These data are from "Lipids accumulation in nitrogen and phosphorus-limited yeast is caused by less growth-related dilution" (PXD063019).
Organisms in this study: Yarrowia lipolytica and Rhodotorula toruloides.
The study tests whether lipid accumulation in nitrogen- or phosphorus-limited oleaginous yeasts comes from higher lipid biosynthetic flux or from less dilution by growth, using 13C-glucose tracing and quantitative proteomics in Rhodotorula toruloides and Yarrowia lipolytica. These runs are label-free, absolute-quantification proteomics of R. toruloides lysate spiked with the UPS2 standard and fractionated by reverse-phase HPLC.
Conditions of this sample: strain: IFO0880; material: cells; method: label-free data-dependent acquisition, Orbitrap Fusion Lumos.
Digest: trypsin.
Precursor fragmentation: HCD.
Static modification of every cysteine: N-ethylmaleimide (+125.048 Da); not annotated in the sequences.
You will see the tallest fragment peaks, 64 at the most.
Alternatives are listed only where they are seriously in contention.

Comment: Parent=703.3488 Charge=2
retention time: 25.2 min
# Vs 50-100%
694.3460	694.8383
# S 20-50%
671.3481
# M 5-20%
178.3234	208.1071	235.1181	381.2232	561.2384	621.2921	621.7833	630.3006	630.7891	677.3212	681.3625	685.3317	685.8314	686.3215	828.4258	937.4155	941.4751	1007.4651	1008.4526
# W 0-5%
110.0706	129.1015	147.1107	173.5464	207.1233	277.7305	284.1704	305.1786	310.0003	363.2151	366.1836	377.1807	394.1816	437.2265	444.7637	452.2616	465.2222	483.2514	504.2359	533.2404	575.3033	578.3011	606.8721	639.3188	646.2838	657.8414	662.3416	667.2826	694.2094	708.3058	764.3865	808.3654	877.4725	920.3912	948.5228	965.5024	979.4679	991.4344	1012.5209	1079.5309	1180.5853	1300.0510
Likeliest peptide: AGGAHAIAAM(+15.99)AYGTK
Chance of being right: 95%
Lower-ranked matches: -
Mods: oxidation on M10 | Chemical formula: C60H96N18O19S | Theoretical neutral mass: 1404.6820 Da | Precursor error: +0.8 ppm | Bond coverage: 7 of 14 | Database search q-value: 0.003 | Stretches of unproven order: A1-G2, G3-H5, M10-Y12, G13-T14
Peak assignments: 147.1107 y1 +K, 305.1786 y3 +GT, 686.3215 y6 +M(+15.99)AY, 941.4751 y9 +IAA, 1012.5209 y10 +A, 639.3188 y13^2 +GAH, 394.1816 b5, 465.2222 b6 +A, 578.3011 b7 +I, 630.3006 b14^2, 129.1015 y1-H2O, 877.4725 y9-CH4SO, 621.2921 b14-H2O^2, 437.2265 a6, 671.3481 prec-CH4SO^2, 694.3460 prec-H2O^2, 694.8383 prec-NH3^2, 110.0706 Imm-H